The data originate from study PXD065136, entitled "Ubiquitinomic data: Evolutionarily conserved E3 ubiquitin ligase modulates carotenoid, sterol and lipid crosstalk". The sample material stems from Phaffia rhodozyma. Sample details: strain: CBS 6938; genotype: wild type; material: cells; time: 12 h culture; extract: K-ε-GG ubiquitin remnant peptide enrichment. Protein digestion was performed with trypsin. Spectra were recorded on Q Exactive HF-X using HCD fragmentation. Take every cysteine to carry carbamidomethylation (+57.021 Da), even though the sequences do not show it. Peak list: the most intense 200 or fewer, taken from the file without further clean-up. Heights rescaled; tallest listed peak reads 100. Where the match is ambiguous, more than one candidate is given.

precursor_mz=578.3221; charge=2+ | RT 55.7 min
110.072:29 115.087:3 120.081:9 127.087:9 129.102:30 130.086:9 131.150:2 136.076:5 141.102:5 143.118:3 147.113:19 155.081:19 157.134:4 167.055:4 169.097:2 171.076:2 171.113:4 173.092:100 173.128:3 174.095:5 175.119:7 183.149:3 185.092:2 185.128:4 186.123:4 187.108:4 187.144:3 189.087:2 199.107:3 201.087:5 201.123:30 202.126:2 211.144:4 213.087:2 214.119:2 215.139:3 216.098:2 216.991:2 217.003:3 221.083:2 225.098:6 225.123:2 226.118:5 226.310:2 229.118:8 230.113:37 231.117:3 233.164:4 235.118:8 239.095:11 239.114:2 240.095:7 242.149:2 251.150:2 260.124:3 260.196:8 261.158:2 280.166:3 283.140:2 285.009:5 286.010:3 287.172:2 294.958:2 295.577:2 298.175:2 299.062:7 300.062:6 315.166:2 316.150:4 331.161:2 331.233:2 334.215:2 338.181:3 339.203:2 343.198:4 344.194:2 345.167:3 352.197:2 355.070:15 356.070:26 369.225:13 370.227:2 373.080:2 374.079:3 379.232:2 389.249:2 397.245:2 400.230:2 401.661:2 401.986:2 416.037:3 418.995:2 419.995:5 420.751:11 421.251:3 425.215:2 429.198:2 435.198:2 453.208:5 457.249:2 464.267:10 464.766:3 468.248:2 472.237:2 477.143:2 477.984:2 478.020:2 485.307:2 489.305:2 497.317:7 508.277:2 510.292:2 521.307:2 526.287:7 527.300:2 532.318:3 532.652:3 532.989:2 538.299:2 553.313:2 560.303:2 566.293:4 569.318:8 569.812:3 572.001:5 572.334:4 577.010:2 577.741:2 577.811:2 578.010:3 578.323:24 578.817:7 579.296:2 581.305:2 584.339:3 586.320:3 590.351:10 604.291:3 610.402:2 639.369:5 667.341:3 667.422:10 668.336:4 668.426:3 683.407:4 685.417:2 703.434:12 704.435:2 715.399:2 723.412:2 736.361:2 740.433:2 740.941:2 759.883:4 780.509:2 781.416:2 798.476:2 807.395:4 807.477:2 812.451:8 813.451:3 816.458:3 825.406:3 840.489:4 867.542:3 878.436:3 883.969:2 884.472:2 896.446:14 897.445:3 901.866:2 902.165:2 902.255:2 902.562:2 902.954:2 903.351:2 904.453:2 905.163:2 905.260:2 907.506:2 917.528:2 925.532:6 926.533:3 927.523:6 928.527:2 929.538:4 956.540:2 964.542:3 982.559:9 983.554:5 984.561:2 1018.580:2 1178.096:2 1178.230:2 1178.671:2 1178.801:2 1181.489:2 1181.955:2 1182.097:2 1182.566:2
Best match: DLSHLTSAAIK - 99%
Modifications: none | Formula: C50H86N14O17 | Backbone bonds with an ion: 8 of 10 | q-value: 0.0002 | Protein match: Transcription factor IIS, N-terminal (A0A0F7SN00) | Location: 78-88 | Residues the ladder does not order: D1-L2, S7-A8
Ions assigned:
mz,ion
110.072,immonium H
129.102,y1-H2O
130.086,y1-NH3
147.113,y1
201.123,a2
202.126,a2 isotope
229.118,b2
230.113,internal SAA
231.117,internal SAA isotope
260.124,internal TSA
260.196,y2
316.150,b3
331.161,internal TSAA
331.233,y3
338.181,internal LSH
343.198,internal SAAI
352.197,internal HLT
420.751,y8++
421.251,y8++ isotope
425.215,a4
435.198,b4-H2O
453.208,b4
464.267,y9++
464.766,y9++ isotope
489.305,y5
538.299,a5
566.293,b5
569.318,prec-H2O++
569.812,prec-NH3++
572.334,y6-H2O
578.323,prec++
590.351,y6
667.341,b6
685.417,y7-H2O
703.434,y7
704.435,y7 isotope
736.361,b7-H2O
807.395,b8-H2O
825.406,b8
840.489,y8
878.436,b9-H2O
896.446,b9
897.445,b9 isotope
927.523,y9
928.527,y9 isotope